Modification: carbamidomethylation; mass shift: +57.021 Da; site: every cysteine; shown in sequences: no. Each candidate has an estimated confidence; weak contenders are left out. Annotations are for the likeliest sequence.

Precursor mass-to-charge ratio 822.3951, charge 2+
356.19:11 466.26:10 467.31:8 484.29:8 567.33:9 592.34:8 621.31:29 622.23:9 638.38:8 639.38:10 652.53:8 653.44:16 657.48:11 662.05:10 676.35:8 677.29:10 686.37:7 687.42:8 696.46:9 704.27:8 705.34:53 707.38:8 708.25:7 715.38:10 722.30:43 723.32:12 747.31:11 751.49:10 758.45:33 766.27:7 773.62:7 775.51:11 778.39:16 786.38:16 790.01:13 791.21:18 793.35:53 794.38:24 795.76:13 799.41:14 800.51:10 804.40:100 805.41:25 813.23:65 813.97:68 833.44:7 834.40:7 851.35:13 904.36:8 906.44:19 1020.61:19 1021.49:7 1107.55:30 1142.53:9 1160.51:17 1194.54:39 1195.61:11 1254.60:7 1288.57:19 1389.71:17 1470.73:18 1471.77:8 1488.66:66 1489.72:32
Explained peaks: 356.19 y3+, 466.26 y4-H2O+, 484.29 y4+, 621.31 y5+, 622.23 y5+ isotope, 662.05 y12++, 686.37 b13-H2O++, 696.46 y13-H2O++, 704.27 y6-H2O+, 705.34 y13++ or y6-NH3+, 722.30 y6+, 723.32 y6+ isotope, 793.35 y7+, 794.38 y7+ isotope, 813.23 precursor-H2O++, 833.44 b8-H2O+, 834.40 b8-NH3+, 851.35 b8+, 904.36 b9-H2O+, 906.44 y8+, 1020.61 y9+, 1021.49 y9+ isotope, 1107.55 y10+, 1142.53 b11-H2O+, 1160.51 b11+, 1194.54 y11+, 1195.61 y11+ isotope, 1288.57 b12+, 1389.71 b13+, 1470.73 b14-H2O+, 1471.77 b14-H2O+ isotope, 1488.66 b14+, 1489.72 b14+ isotope
Rank 1: SFSQSSNLATHQTVH - firm
Mods: none
Elemental formula: C69H106N22O25
Explained intensity: 58%
Cleavages seen: 12 of 14
Neutral mass: 1642.776 Da
Termini: one end was not made by the enzyme
Order not fixed by the main ion series: S1-S3

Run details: Measured on Orbitrap Fusion ETD (CID). Fragment masses are of low resolution, good to about 0.5 m/z. Origin: chemical peptide synthesis.